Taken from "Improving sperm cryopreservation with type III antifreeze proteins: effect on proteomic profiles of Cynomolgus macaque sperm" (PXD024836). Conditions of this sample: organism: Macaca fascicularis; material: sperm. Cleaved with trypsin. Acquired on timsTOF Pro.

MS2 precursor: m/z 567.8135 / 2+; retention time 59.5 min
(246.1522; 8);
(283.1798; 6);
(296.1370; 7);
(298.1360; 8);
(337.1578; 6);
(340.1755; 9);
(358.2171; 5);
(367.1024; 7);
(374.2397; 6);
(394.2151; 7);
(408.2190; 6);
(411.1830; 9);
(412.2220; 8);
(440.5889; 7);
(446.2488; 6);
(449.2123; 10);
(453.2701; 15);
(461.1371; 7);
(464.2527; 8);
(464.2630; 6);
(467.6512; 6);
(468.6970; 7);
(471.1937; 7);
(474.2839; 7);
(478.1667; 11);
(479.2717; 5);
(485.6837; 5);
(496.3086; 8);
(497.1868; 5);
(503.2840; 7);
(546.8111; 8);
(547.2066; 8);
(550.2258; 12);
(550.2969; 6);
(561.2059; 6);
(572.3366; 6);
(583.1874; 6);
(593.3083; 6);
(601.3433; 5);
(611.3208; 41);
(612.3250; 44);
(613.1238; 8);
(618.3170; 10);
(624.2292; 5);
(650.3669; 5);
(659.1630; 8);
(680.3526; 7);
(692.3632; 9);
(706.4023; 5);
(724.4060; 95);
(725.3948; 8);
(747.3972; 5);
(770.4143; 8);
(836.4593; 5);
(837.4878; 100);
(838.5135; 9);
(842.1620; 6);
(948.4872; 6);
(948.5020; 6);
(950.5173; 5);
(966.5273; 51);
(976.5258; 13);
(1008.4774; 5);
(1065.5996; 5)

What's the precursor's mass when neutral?
1133.612 Da, from (m/z − 1.00728) × 2.

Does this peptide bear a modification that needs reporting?
Modifications to report: none.

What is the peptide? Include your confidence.
APELLFFAAR
Conf.: 99%

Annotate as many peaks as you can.
246.1522	y2
464.2527	y4
611.3208	y5
724.4060	y6
837.4878	y7
966.5273	y8
298.1360	b3
446.2488	y4-H2O
374.2397	int. LLF
503.2840	int. ELLF
747.3972	int. PELLFF

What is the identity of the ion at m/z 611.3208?
At m/z 611.3208 the ion is y5, which denotes the last 5 residues (FFAAR), charge 1+.